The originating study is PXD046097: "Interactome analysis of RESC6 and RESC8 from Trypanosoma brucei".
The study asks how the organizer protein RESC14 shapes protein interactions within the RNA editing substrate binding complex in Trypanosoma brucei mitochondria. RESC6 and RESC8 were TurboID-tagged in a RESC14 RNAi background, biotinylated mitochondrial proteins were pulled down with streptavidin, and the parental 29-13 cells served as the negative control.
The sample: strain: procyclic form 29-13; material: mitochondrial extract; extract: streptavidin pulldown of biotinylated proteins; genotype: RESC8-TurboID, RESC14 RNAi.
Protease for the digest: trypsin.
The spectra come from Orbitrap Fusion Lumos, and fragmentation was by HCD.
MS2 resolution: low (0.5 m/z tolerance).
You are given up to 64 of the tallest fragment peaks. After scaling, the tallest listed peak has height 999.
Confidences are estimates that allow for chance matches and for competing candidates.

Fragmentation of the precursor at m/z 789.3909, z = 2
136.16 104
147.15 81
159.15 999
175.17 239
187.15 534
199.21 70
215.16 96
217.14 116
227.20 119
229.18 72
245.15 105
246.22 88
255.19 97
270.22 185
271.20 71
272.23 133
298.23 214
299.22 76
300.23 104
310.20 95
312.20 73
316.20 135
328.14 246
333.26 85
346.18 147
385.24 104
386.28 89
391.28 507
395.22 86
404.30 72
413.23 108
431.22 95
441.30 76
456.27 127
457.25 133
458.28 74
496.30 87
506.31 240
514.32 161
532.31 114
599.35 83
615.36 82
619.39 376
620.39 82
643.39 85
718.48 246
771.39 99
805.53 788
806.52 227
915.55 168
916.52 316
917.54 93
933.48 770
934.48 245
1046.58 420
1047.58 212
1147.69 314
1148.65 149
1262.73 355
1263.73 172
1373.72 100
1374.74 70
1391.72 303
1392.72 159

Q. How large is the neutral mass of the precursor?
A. With 1.00728 as the proton mass, (m/z − 1.00728) × 2 = 1576.767 Da.

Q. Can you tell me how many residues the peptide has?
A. Its length is 14 residues.

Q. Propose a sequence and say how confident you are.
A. SVEDTLQSVLDSER (confidence 0.99)

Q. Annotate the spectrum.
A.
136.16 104 unassigned
147.15 81 unassigned
159.15 999 a2+
175.17 239 y1+
187.15 534 b2+
199.21 70 unassigned
215.16 96 unassigned
217.14 116 unassigned
227.20 119 unassigned
229.18 72 unassigned
245.15 105 unassigned
246.22 88 unassigned
255.19 97 unassigned
270.22 185 unassigned
271.20 71 unassigned
272.23 133 unassigned
298.23 214 b3-H2O+
299.22 76 unassigned
300.23 104 unassigned
310.20 95 unassigned
312.20 73 unassigned
316.20 135 b3+
328.14 246 unassigned
333.26 85 unassigned
346.18 147 unassigned
385.24 104 unassigned
386.28 89 unassigned
391.28 507 y3+
395.22 86 unassigned
404.30 72 unassigned
413.23 108 b4-H2O+
431.22 95 b4+
441.30 76 unassigned
456.27 127 unassigned
457.25 133 unassigned
458.28 74 unassigned
496.30 87 unassigned
506.31 240 y4+
514.32 161 b5-H2O+
532.31 114 b5+
599.35 83 unassigned
615.36 82 unassigned
619.39 376 y5+
620.39 82 y5+ isotope
643.39 85 unassigned
718.48 246 y6+
771.39 99 unassigned
805.53 788 y7+
806.52 227 y7+ isotope
915.55 168 y8-H2O+
916.52 316 y8-NH3+
917.54 93 y8-NH3+ isotope
933.48 770 y8+
934.48 245 y8+ isotope
1046.58 420 y9+
1047.58 212 y9+ isotope
1147.69 314 y10+
1148.65 149 y10+ isotope
1262.73 355 y11+
1263.73 172 y11+ isotope
1373.72 100 y12-H2O+
1374.74 70 unassigned
1391.72 303 y12+
1392.72 159 y12+ isotope

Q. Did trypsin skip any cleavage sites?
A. No.

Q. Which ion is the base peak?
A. The peak at m/z 159.15 is a2+: the first 2 residues (SV), charge 1+, minus CO.